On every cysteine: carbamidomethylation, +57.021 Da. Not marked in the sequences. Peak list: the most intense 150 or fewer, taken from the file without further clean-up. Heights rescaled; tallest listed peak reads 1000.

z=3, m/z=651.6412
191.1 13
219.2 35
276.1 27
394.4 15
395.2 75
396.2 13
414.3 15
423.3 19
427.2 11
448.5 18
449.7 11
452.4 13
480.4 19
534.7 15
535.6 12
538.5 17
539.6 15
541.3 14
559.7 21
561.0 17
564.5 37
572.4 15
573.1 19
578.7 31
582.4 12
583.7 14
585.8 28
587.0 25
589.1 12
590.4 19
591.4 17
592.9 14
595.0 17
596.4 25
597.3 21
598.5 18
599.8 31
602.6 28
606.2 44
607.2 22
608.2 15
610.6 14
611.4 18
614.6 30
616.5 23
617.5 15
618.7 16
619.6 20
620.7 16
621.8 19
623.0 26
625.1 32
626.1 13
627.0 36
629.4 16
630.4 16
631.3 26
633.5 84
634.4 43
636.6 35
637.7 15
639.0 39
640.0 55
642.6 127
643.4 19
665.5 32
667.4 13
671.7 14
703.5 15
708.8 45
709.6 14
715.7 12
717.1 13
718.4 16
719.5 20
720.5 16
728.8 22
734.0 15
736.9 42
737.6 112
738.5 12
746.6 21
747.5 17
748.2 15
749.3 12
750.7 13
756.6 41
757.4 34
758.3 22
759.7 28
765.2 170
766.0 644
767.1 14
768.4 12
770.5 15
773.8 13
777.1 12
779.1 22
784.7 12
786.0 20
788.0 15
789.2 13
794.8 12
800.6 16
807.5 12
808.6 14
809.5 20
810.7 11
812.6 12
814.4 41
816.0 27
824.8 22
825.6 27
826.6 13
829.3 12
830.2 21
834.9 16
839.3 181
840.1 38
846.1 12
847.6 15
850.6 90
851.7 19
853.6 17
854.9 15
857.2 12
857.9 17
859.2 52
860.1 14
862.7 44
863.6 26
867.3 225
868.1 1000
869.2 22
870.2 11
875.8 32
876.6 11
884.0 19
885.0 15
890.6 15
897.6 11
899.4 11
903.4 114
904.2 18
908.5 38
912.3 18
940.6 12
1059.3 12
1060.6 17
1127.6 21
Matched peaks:
| m/z | ion |
|---|---|
| 868.1 | y16++ |
| 766.0 | y14++ |
| 839.3 | y15++ |
| 903.4 | y17++ |
| 737.6 | y13++ |
| 708.8 | y12++ |
| 564.5 | y9++ |
| 219.2 | b2 |
| 665.5 | y11++ |
| 276.1 | b3 |
| 1127.6 | y9 |
Possible identities:
1) FAGFGGSSDGQDYETIR[+10.0083]K[+8.0142] - 99%
Matched intensity: 40%; Bonds covered: 8 of 17; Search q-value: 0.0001; Source protein: ATP-dependent Clp protease ATP-binding subunit ClpC (clpC, Q99W78); Location: 670-687; Protein's organism: Staphylococcus aureus; Measured neutral mass: 1951.902 Da

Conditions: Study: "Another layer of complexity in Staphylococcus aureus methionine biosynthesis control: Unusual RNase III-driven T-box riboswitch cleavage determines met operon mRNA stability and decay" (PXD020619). Sampled organism(s): Staphylococcus aureus subsp. aureus str. Newman. Proteolytic enzyme: trypsin. Which fragmentation method? CID. Fragment tolerance: 0.5 m/z.